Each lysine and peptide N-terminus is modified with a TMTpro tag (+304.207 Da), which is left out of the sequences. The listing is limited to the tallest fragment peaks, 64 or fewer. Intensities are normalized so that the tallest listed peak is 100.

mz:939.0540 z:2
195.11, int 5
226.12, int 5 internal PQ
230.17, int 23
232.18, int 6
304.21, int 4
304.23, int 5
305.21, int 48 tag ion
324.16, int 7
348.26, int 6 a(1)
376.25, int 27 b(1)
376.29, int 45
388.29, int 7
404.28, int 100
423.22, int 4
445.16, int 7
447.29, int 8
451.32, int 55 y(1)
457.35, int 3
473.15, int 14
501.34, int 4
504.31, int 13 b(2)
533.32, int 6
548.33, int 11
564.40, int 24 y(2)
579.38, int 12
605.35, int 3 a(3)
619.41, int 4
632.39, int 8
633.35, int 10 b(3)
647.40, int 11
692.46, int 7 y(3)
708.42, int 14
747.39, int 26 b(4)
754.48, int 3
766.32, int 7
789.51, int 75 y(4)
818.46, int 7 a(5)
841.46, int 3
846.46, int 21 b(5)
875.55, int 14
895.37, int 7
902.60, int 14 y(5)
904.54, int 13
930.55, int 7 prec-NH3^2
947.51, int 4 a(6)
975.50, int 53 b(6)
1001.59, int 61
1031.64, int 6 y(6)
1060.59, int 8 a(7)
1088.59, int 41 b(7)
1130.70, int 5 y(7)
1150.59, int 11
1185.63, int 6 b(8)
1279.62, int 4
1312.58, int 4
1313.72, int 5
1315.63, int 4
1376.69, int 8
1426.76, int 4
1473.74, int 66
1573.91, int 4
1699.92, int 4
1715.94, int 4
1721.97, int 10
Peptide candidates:
1. AQENVELPQLK 99%
Modified residues: only the fixed ones; Precursor mass error: +1.0 ppm; Explained intensity: 46%; Cleavages seen: 10 of 10; Stretches of unproven order: none

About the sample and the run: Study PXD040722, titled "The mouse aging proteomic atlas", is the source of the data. Biological source: Mus musculus. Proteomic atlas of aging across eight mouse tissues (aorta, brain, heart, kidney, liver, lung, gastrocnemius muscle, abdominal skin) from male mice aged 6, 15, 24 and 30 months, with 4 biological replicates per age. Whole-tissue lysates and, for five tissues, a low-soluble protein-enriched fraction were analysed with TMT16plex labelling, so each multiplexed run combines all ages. Recorded for this sample: strain: C57BL/6J; genotype: wild type; mixed in run: ages 6, 15, 24 and 30 months. The sample was digested using trypsin. For these measurements the instrument was Orbitrap Fusion Lumos.